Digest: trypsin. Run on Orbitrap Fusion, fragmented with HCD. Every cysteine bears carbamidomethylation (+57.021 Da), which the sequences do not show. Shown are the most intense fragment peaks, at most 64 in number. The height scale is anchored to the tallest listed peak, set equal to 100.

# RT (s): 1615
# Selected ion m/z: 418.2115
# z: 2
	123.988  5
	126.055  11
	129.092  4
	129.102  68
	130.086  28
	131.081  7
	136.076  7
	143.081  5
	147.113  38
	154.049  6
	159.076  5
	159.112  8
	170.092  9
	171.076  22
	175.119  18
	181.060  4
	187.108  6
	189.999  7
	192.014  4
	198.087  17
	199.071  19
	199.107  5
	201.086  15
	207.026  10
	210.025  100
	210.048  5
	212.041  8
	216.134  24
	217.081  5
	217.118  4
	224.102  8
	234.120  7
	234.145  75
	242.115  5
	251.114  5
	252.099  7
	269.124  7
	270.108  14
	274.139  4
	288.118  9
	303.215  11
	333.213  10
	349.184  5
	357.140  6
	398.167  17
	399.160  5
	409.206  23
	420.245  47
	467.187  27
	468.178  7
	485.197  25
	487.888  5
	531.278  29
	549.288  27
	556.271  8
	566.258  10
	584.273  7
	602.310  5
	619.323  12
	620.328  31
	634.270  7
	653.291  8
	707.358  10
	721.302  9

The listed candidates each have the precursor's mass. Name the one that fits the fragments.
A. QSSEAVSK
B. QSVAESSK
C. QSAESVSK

QSAESVSK, option C.

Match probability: 99%
Marked peaks: 147.113 -> y1, 234.145 -> y2, 333.213 -> y3, 420.245 -> y4, 549.288 -> y5, 620.328 -> y6, 707.358 -> y7, 129.102 -> y1-H2O, 130.086 -> y1-NH3, 216.134 -> y2-H2O, 217.118 -> y2-NH3, 531.278 -> y5-H2O, 602.310 -> y6-H2O, 198.087 -> b2-H2O, 199.071 -> b2-NH3, 269.124 -> b3-H2O, 270.108 -> b3-NH3, 398.167 -> b4-H2O, 485.197 -> b5-H2O, 584.273 -> b6-H2O, 409.206 -> precursor-H2O^2, 131.081 -> int(SA-CO), 159.076 -> int(SA), 159.112 -> int(SV-CO), 187.108 -> int(SV), 201.086 -> int(AE), 217.081 -> int(ES), 274.139 -> int(SVS), 288.118 -> int(SAE)